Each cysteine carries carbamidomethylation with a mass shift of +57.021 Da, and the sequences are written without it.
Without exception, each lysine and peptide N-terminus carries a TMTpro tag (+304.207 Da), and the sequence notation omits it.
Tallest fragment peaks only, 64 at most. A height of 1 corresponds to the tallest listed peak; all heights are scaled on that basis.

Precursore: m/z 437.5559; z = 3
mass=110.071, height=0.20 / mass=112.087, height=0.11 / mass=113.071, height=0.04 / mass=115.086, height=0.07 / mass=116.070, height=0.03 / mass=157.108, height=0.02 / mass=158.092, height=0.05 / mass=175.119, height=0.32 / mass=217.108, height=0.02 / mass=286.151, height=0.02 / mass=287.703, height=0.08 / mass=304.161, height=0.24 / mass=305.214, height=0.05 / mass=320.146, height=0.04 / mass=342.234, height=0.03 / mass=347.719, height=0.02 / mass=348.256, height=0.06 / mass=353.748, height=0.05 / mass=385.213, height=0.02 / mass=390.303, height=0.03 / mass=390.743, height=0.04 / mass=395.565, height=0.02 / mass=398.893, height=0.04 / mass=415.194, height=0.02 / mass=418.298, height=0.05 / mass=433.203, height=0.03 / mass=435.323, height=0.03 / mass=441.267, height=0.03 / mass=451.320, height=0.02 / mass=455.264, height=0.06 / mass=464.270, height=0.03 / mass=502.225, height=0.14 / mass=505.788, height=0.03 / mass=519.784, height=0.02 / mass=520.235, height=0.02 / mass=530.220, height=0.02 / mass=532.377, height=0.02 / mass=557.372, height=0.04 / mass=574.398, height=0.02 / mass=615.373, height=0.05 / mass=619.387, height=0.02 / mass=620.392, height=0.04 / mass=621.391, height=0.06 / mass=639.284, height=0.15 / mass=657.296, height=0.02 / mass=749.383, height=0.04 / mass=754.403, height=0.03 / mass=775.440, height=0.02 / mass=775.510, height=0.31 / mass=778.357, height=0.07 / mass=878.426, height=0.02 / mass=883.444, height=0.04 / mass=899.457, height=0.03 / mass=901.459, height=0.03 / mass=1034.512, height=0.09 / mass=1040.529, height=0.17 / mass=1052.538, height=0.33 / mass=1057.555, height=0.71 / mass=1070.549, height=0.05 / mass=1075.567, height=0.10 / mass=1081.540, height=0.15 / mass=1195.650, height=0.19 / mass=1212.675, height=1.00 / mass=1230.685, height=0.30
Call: IRHS(+79.97)EER (0.99)
Modified residues: phosphorylation on S4
Elemental formula: C45[13C]7H89N16[15N]2O19P
Calculated monoisotopic mass: 1309.6465 Da
Cleavages seen: 5 of 6
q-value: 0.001
Neutral mass: 1309.646 Da
Residues whose order the peaks leave open: H3-S4
Ion assignments: 175.119 [y1] | 304.161 [y2] | 433.203 [y3] | 217.108 [y3++] | 418.298 [b1] | 574.398 [b2] | 287.703 [b2++] | 157.108 [y1-H2O] | 158.092 [y1-NH3] | 286.151 [y2-H2O] | 415.194 [y3-H2O] | 502.225 [y4-H3PO4] | 639.284 [y5-H3PO4] | 320.146 [y5-H3PO4++] | 557.372 [b2-NH3] | 347.719 [b3-NH3++] | 390.743 [b4-H3PO4++] | 455.264 [b5-H3PO4++] | 519.784 [b6-H3PO4++] | 390.303 [a1] | 110.071 [immonium H] | 112.087 [immonium R-NH3] | 305.214 [intact tag]

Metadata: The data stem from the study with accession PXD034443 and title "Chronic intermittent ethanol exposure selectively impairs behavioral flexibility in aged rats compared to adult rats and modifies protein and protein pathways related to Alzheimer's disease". Material from Rattus norvegicus was analysed. Sample conditions: material: hippocampus; time: aged (70 weeks old at start); extract: phosphopeptide enrichment; tmt mix: ethanol gavage and water gavage rats; fraction: 5. Digestion of the proteins employed trypsin. Data were collected on Q Exactive HF.